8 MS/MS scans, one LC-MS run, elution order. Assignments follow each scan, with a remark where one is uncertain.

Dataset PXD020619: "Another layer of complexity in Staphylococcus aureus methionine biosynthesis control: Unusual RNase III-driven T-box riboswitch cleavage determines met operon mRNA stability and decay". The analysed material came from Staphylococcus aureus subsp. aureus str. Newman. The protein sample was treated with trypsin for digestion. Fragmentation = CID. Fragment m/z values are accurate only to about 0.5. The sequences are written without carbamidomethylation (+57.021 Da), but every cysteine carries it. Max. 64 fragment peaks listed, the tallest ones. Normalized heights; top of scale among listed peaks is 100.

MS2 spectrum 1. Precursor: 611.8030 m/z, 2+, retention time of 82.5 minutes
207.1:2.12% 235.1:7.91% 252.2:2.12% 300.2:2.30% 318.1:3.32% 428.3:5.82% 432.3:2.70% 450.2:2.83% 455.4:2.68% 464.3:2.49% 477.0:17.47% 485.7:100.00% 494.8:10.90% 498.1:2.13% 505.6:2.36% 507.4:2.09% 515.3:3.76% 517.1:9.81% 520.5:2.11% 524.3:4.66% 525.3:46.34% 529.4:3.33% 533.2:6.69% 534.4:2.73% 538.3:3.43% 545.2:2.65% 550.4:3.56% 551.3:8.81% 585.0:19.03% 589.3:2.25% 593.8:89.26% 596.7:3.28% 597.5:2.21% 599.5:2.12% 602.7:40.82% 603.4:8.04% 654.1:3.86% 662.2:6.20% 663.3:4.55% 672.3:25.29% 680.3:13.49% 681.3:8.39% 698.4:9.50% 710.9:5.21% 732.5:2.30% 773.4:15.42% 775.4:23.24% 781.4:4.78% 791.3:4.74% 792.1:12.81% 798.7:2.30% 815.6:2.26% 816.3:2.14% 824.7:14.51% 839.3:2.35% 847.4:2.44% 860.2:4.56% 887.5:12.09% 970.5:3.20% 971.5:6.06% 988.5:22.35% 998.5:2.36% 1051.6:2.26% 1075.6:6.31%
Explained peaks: 428.3 y(3); 525.3 y(4); 672.3 y(5); 773.4 y(6); 887.5 y(7); 988.5 y(8); 494.8 y(8)^2; 1075.6 y(9); 538.3 y(9)^2; 235.1 b(2); 450.2 b(4); 551.3 b(5); 698.4 b(6); 970.5 y(8)-18; 971.5 y(8)-17; 485.7 y(8)-18^2; 318.1 b(3)-18; 432.3 b(4)-18; 533.2 b(5)-18; 680.3 b(6)-18; 1051.6 b(9)-17; 207.1 a(2); 602.7 prec-18^2
Best candidate: FSTNTFPSWK[Label:13C(6)15N(2)]
Probability correct: 0.99
Precursor neutral mass: 1221.591 Da

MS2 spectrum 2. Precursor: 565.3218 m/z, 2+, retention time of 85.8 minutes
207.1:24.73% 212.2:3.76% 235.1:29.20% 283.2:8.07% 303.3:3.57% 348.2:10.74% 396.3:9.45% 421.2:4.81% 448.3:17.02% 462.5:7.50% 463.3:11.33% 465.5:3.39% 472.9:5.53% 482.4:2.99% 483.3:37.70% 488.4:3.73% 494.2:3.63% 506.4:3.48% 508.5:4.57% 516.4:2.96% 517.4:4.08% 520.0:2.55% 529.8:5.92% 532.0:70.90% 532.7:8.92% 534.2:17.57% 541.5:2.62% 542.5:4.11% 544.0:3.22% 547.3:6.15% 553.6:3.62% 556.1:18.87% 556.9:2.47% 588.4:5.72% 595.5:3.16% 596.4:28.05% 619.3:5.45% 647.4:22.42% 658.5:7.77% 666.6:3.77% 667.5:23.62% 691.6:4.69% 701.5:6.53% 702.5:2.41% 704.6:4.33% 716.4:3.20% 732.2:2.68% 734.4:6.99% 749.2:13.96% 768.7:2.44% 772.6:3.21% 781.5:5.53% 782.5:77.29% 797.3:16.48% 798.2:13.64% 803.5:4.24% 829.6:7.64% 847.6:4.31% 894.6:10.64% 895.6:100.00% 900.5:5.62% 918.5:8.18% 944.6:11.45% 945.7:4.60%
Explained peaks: 212.2 y(2); 283.2 y(3); 396.3 y(4); 483.3 y(5); 596.4 y(6); 667.5 y(7); 782.5 y(8); 895.6 y(9); 448.3 y(9)^2; 529.8 y(10)^2; 235.1 b(2); 348.2 b(3); 463.3 b(4); 534.2 b(5); 647.4 b(6); 734.4 b(7); 847.6 b(8); 918.5 b(9); 516.4 b(5)-18; 716.4 b(7)-18; 829.6 b(8)-18; 900.5 b(9)-18; 207.1 a(2)
Best candidate: AYIDAISIAGK[Label:13C(6)15N(2)]
Probability correct: 0.99
Precursor neutral mass: 1128.629 Da

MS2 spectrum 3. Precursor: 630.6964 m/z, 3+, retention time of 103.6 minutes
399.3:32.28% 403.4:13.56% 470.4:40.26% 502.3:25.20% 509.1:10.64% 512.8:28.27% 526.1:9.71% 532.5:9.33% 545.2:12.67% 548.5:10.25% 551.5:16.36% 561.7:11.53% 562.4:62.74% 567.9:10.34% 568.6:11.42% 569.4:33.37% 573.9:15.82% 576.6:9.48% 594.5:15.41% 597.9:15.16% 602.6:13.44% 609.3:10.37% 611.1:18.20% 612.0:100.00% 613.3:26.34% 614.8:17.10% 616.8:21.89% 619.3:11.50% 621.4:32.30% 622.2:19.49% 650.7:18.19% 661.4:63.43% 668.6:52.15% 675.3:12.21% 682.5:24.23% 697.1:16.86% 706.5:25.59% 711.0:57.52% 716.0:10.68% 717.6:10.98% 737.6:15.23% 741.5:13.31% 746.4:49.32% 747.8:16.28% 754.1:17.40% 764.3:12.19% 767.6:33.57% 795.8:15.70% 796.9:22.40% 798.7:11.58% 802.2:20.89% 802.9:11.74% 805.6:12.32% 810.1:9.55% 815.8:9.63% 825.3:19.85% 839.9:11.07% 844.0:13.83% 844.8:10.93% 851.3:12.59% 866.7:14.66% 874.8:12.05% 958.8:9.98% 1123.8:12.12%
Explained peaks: 399.3 y(3); 470.4 y(4); 569.4 y(5); 668.6 y(6); 767.6 y(7); 866.7 y(8); 611.1 y(12)^2; 512.8 b(10)^2; 562.4 b(11)^2; 612.0 b(12)^2; 661.4 b(13)^2; 711.0 b(14)^2; 746.4 b(15)^2; 796.9 b(16)^2; 551.5 y(5)-18
Best candidate: VR[Label:13C(6)15N(4)]EAGFDPAAVVVVATIR[Label:13C(6)15N(4)]
Probability correct: 0.90
Precursor neutral mass: 1889.067 Da

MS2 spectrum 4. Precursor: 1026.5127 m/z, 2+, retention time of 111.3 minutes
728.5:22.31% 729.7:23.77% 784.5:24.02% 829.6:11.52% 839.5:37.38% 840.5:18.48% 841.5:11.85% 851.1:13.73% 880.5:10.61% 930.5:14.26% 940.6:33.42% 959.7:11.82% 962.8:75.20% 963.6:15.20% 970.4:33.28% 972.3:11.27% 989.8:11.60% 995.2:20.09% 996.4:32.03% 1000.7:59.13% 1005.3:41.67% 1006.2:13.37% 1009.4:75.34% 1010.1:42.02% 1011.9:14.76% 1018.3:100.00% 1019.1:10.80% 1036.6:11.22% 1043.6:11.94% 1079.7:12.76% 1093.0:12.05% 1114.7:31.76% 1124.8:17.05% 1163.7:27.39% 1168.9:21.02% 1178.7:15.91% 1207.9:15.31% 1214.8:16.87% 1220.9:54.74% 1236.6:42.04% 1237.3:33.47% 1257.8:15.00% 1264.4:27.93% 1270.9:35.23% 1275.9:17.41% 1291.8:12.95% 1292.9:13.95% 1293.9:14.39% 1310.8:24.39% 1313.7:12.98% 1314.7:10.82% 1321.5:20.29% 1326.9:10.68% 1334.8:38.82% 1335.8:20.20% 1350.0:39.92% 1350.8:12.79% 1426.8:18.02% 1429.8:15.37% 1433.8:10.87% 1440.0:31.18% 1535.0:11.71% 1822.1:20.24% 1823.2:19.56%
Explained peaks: nothing assigned
Best candidate: no confident match
Precursor neutral mass: 2051.011 Da

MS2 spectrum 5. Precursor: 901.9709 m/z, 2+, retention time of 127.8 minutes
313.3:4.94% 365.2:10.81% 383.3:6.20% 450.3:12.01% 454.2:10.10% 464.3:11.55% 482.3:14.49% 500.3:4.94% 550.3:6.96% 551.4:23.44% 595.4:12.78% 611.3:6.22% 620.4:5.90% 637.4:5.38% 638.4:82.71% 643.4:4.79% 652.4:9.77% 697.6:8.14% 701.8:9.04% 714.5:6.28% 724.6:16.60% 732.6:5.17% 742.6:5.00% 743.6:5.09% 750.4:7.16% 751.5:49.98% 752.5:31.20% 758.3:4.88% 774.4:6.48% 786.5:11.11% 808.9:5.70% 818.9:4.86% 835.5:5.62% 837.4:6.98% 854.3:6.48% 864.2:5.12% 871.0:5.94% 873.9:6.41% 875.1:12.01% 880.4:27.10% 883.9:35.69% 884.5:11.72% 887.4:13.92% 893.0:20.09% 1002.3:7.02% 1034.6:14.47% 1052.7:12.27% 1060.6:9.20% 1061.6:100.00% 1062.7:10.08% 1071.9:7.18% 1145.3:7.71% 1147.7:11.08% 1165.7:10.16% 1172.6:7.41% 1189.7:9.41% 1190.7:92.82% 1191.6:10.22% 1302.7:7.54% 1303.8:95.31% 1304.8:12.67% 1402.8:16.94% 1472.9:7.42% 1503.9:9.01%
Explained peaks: 313.3 y(3); 450.3 y(4); 551.4 y(5); 638.4 y(6); 751.5 y(7); 1061.6 y(9); 1190.7 y(10); 1303.8 y(11); 652.4 y(11)^2; 1402.8 y(12); 701.8 y(12)^2; 1503.9 y(13); 837.4 y(15)^2; 500.3 b(5); 742.6 b(7); 1052.7 b(9); 1165.7 b(10); 774.4 b(14)^2; 620.4 y(6)-18; 1172.6 y(10)-18; 643.4 y(11)-18^2; 743.6 y(13)-18^2; 383.3 b(4)-18; 482.3 b(5)-18; 595.4 b(6)-18; 724.6 b(7)-18; 1034.6 b(9)-18; 1147.7 b(10)-18; 1472.9 b(13)-18; 714.5 a(7); 893.0 prec-18^2; 752.5 y(7) M+1; 1062.7 y(9) M+1; 1191.6 y(10) M+1; 1304.8 y(11) M+1
Best candidate: EGLTVLEYFISTHGAR[Label:13C(6)15N(4)]
Probability correct: 0.99
Precursor neutral mass: 1801.927 Da

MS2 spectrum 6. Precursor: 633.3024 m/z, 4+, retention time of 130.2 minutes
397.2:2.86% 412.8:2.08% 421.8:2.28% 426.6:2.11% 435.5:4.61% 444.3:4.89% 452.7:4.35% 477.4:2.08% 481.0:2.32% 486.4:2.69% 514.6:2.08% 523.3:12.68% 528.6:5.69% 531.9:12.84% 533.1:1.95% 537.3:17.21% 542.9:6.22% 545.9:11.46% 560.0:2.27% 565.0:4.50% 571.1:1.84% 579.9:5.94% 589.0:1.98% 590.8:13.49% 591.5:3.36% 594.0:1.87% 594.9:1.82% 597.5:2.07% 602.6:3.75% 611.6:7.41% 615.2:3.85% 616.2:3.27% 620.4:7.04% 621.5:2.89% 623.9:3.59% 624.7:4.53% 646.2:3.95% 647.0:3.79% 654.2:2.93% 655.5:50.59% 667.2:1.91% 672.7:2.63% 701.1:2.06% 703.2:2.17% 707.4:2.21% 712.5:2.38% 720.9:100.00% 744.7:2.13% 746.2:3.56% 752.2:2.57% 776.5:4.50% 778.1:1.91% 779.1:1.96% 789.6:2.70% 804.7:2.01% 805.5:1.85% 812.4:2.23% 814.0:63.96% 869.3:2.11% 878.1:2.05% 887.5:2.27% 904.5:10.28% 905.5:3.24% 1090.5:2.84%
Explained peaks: 486.4 y(4); 590.8 y(9)^2; 655.5 y(10)^2; 720.9 y(11)^2; 814.0 y(12)^2; 878.1 y(13)^2; 776.5 b(6); 904.5 b(7); 1090.5 b(8); 545.9 b(8)^2; 905.5 b(7) M+1
Best candidate: FEHTFNQWMENIR[Label:13C(6)15N(4)]DWTISR[Label:13C(6)15N(4)]
Probability correct: 0.99
Precursor neutral mass: 2529.180 Da

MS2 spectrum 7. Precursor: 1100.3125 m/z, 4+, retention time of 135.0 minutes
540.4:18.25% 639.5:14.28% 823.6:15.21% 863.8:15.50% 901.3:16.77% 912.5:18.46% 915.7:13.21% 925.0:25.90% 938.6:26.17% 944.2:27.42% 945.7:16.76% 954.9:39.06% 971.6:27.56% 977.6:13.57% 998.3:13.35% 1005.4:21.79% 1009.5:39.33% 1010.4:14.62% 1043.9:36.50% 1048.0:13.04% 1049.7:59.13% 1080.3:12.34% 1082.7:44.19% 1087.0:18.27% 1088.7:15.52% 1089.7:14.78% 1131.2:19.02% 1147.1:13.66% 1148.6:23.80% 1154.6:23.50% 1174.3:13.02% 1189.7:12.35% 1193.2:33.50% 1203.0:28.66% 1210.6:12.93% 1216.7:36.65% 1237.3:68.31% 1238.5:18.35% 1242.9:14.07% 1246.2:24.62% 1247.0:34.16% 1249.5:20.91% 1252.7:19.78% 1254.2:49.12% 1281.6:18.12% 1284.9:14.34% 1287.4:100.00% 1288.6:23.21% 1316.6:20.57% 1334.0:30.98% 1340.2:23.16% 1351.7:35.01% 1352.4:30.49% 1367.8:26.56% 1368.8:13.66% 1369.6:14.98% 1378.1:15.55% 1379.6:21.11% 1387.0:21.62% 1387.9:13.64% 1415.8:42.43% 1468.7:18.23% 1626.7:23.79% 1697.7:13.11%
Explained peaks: 540.4 y(5); 639.5 y(6); 823.6 y(8); 938.6 y(9); 1009.5 y(10); 1252.7 y(12); 1367.8 y(13); 1468.7 y(14); 1626.7 y(16); 1697.7 y(17); 954.9 y(19)^2; 998.3 y(20)^2; 1203.0 b(20)^2; 1246.2 b(21)^2; 863.8 b(22)^3; 901.3 b(23)^3; 1387.0 b(24)^2; 925.0 b(24)^3; 944.2 b(25)^3; 1049.7 b(28)^3; 1216.7 b(33)^3; 1254.2 b(34)^3; 1287.4 b(35)^3; 1237.3 b(21)-18^2; 1010.4 y(10) M+1; 1368.8 y(13) M+1
Best candidate: R[Label:13C(6)15N(4)]PSEEELQDLK[Label:13C(6)15N(2)]DR[Label:13C(6)15N(4)]YEFIGGLSPLAGTTDDQADALVSALNK[Label:13C(6)15N(2)]
Probability correct: 0.90
Precursor neutral mass: 4397.221 Da

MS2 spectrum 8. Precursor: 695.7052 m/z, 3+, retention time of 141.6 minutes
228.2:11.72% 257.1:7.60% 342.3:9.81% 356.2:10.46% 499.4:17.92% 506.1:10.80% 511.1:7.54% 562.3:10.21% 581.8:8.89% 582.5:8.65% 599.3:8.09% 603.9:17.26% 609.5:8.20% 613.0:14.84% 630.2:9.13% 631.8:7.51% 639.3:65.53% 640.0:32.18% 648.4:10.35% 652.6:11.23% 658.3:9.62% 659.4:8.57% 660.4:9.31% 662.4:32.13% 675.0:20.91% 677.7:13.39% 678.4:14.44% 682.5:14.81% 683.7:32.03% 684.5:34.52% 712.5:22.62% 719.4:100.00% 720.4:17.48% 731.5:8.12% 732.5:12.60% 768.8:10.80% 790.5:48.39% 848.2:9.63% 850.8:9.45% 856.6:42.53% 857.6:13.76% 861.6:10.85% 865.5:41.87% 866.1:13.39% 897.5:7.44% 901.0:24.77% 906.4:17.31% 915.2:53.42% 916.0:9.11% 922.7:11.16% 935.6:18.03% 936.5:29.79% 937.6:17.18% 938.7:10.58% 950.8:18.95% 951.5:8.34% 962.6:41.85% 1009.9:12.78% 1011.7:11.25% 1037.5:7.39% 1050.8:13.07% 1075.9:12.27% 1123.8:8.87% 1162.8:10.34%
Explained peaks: 499.4 y(4); 662.4 y(5); 719.4 y(6); 790.5 y(7); 861.6 y(8); 962.6 y(9); 865.5 y(17)^2; 915.2 y(18)^2; 950.8 y(19)^2; 257.1 b(3); 356.2 b(4); 599.3 b(7); 712.5 b(8); 897.5 b(10); 506.1 b(11)^2; 1123.8 b(12); 613.0 b(13)^2; 648.4 b(14)^2; 683.7 b(15)^2; 856.6 y(17)-18^2; 511.1 b(6)-17; 603.9 b(13)-18^2; 639.3 b(14)-18^2; 675.0 b(15)-18^2; 720.4 y(6) M+1
Best candidate: NAAVGDALANILTAAGYNVTR[Label:13C(6)15N(4)]
Probability correct: 0.99
Precursor neutral mass: 2084.094 Da